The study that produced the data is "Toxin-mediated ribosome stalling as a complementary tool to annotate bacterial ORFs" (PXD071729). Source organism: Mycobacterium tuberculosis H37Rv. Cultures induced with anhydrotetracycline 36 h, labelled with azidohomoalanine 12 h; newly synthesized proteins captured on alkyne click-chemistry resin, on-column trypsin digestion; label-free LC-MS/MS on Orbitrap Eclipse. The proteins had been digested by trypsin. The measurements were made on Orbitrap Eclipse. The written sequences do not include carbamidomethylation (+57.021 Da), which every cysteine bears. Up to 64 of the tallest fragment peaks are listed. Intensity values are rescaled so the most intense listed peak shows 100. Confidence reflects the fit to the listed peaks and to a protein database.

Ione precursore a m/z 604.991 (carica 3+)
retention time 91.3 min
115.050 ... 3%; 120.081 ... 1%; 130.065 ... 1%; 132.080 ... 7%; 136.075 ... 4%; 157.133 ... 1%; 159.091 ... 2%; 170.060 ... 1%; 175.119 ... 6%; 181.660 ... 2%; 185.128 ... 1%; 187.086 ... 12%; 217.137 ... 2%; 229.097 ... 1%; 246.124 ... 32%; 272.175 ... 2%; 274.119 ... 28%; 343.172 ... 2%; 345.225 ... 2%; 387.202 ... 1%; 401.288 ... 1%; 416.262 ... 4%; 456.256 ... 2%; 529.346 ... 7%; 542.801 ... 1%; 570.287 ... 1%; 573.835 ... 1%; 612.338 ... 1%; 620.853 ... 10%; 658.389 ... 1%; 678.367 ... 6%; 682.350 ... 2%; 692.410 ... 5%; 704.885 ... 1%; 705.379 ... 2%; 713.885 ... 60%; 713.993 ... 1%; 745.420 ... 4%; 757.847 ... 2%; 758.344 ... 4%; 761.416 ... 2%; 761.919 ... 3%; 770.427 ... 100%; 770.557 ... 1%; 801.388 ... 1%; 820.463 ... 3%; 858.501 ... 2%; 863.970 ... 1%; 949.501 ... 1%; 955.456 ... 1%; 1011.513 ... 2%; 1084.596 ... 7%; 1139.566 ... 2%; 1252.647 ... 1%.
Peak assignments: 175.119 is y1, 401.288 is y3, 529.346 is y4, 658.389 is y5, 745.420 is y6, 858.501 is y7, 1084.596 is y9, 542.801 is y9(2+), 620.853 is y10(2+), 678.367 is y11(2+), 713.885 is y12(2+), 770.427 is y13(2+), 274.119 is b2, 387.202 is b3, 955.456 is b8, 612.338 is y10-17(2+), 704.885 is y12-18(2+), 705.379 is y12-17(2+), 761.416 is y13-18(2+), 761.919 is y13-17(2+), 246.124 is a2, 157.133 is int(IA-28), 185.128 is int(IA), 343.172 is int(ADR), 456.256 is int(IADR), 159.091 is W immonium
Likeliest peptide: SWIADRPEISEQLLR
ID confidence: high
Modified residues: none
Chemical formula: C80H129N23O25
Bonds covered: 11 of 14
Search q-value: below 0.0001
Organism: Mycobacterium tuberculosis
Order not fixed by the main ion series: S1-W2, P7-E8